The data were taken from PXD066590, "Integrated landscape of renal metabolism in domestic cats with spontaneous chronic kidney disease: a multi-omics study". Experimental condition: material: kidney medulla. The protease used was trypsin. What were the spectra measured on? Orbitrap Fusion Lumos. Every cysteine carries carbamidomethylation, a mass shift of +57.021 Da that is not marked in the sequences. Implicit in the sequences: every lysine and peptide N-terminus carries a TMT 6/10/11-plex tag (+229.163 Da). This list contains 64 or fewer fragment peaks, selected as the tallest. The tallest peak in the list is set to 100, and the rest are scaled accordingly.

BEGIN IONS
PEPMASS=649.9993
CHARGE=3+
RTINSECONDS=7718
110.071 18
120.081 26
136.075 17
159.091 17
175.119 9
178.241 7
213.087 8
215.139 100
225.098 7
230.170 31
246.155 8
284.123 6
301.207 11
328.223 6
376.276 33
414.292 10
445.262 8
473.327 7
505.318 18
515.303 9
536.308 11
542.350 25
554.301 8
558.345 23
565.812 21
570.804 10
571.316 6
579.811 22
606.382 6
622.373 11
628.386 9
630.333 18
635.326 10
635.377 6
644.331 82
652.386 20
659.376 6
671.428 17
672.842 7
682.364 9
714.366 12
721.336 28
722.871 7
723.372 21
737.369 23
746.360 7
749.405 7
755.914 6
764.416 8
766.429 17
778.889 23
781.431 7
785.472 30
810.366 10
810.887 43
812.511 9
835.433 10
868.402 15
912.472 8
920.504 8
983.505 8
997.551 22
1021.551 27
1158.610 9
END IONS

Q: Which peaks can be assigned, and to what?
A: 110.071 [Imm-H]; 136.075 [Imm-Y]; 159.091 [Imm-W]; 215.139 [y2]; 230.170 [whole tag]; 301.207 [b1]; 328.223 [y3]; 414.292 [b2]; 542.350 [b3]; 570.804 [b9-H2O++]; 579.811 [b9++]; 635.326 [b10-H2O++]; 644.331 [b10++]; 737.369 [b11++]; 810.887 [b12++]; 920.504 [b7]; 1021.551 [b8]; 1158.610 [b9]

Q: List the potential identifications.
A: AIQYGTGTHEWM(+15.99)LPV
Match confidence: 99%
Likely also present: QSIINPDWNFEK (3+), giving 376.276 [y1]; 445.262 [b2]; 505.318 [y2]; 558.345 [b3]; 652.386 [y3]; 671.428 [b4]; 766.429 [y4]; 785.472 [b5]; 997.551 [b7]